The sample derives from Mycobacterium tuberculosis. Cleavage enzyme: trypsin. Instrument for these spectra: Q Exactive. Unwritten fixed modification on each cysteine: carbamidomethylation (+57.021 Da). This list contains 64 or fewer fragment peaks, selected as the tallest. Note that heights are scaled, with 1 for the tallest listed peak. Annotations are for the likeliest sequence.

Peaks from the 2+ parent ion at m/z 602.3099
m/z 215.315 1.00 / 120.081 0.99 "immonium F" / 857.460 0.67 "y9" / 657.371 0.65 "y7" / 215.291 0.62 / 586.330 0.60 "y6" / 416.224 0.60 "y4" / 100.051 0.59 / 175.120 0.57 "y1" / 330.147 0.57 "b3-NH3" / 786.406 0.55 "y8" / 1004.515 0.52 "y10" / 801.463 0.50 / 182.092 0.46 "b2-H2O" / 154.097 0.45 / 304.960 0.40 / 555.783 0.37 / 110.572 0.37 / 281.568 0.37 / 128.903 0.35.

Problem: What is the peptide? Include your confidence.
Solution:
#1 QAFAEAGIGPSR (0.99)

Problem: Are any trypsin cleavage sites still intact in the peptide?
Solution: Count: 0.

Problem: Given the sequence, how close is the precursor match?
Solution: Computed m/z 602.3095, giving +0.7 ppm error.